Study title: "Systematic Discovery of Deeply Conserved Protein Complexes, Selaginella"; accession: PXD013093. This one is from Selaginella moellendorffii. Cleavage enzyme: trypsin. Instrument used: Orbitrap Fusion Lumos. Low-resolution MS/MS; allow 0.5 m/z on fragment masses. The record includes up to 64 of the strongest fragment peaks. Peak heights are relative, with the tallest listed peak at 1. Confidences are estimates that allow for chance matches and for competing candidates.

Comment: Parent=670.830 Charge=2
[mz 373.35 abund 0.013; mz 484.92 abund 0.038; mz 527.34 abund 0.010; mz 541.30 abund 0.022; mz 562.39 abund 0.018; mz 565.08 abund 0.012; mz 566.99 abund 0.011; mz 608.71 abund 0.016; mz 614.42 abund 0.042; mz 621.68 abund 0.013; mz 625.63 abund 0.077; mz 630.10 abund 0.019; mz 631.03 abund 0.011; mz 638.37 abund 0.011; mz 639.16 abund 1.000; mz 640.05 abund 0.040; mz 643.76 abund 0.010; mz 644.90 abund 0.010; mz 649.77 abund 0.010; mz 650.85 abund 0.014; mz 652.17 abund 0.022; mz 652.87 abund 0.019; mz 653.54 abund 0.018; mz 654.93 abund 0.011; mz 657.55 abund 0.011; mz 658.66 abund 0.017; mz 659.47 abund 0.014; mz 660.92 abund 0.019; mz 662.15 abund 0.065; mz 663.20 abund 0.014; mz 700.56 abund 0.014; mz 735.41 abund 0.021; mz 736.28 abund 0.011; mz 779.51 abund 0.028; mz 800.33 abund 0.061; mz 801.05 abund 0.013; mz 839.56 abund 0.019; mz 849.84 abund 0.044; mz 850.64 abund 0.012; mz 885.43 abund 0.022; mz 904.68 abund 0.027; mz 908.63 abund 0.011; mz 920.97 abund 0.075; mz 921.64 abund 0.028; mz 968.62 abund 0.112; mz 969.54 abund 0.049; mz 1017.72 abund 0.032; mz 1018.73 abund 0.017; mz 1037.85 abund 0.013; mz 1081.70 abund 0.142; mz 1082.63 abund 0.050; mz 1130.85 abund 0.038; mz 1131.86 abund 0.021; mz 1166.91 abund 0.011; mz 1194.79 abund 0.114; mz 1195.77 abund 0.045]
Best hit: M[+15.9949]REEGGYELIK
Probability: 0.50
Other contenders: M[+15.9949]REEGGYEIIK (confidence 0.50)
Leucine and isoleucine cannot be told apart here.
Labelled peaks for the first candidate: b9 = 1081.70, b10 = 1194.79, b8 = 968.62, prec-18^2 = 662.15, b9 isotope = 1082.63, b8 isotope = 969.54, b10 isotope = 1195.77, y7 = 779.51